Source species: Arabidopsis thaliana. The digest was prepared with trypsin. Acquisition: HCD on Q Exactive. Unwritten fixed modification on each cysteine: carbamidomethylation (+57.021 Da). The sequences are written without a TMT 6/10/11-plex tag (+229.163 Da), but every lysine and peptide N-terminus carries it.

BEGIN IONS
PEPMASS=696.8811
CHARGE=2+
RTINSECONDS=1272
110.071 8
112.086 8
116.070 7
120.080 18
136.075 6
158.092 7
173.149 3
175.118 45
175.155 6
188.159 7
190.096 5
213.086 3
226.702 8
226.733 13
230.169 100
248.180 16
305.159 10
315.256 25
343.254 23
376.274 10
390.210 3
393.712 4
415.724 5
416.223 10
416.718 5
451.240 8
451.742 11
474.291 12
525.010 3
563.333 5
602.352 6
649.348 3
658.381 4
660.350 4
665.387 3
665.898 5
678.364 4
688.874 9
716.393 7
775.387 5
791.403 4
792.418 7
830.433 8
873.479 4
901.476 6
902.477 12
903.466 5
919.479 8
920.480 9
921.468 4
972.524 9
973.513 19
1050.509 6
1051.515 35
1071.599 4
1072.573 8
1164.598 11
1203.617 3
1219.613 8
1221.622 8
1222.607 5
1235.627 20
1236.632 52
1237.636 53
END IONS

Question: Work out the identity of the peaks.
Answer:
112.086 imm(R-NH3)
120.080 imm(F)
158.092 y_1-NH3
175.118 y_1
230.169 whole tag
305.159 y_2-NH3
315.256 a_1
343.254 b_1
451.742 y_8-NH3 2+
474.291 b_2
563.333 y_5
602.352 b_3
660.350 y_6-NH3
716.393 b_4
791.403 y_7
830.433 b_5
873.479 a_6
901.476 b_6
919.479 y_8
972.524 b_7
1050.509 y_9
1071.599 b_8

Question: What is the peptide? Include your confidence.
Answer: IMQNNAAVFR 0.99

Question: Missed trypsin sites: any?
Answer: The peptide contains none.